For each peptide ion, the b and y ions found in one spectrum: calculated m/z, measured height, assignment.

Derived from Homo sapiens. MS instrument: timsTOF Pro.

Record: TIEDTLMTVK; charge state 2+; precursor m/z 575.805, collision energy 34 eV
347.229 Th / 644 y3;
459.209 Th / 627 b4;
478.269 Th / 220 y4;
591.353 Th / 1000 y5;
692.401 Th / 551 y6;
807.428 Th / 602 y7;
936.471 Th / 890 y8;
1049.555 Th / 195 y9

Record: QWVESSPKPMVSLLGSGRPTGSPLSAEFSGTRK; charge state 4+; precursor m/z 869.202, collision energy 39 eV
414.214 Th / 788 b3;
548.315 Th / 444 y5;
630.288 Th / 465 b5;
640.336 Th / 202 y12(2+);
695.383 Th / 748 y6;
820.429 Th / 465 b15(2+);
874.458 Th / 808 y17(2+);
895.463 Th / 677 y8;
946.485 Th / 717 y19(2+);
982.495 Th / 465 y9;
1003.027 Th / 879 y20(2+);
1059.569 Th / 667 y21(2+);
1152.619 Th / 616 y23(2+);
1218.139 Th / 374 y24(2+);
1266.666 Th / 1000 y25(2+);
1269.630 Th / 212 b11;
1290.168 Th / 929 b25(2+)

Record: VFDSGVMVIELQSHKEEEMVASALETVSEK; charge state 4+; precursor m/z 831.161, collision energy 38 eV
462.256 Th / 591 y4;
506.225 Th / 1000 b5;
692.346 Th / 750 y6;
805.430 Th / 580 y7;
835.402 Th / 773 b8;
876.467 Th / 330 y8;
963.499 Th / 466 y9;
964.975 Th / 625 b17(2+);
1034.536 Th / 727 y10;
1066.512 Th / 102 y19(2+);
1077.529 Th / 614 b10;
1095.016 Th / 909 b19(2+);
1133.605 Th / 693 y11;
1538.247 Th / 102 y28(2+)

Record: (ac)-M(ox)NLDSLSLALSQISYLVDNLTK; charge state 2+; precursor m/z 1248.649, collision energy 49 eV
590.314 Th / 987 y5;
619.239 Th / 848 b5;
689.383 Th / 797 y6;
732.323 Th / 835 b6;
802.467 Th / 1000 y7;
819.355 Th / 684 b7;
932.439 Th / 557 b8;
1003.477 Th / 607 b9;
1052.562 Th / 722 y9;
1165.646 Th / 874 y10;
1203.593 Th / 506 b11;
1380.737 Th / 671 y12;
1444.735 Th / 709 b13

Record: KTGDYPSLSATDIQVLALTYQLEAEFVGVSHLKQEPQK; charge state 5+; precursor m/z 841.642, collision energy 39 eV
402.198 Th / 680 b4;
618.791 Th / 713 b12(2+);
625.846 Th / 1000 y11(2+);
662.314 Th / 623 b6;
739.362 Th / 680 b14(2+);
813.436 Th / 828 y14(2+);
845.438 Th / 885 b16(2+);
1020.500 Th / 221 b10;
1115.579 Th / 844 y19(2+);
1222.645 Th / 606 y21(2+);
1236.574 Th / 434 b12;
1477.755 Th / 434 b27(2+);
1496.822 Th / 74 y13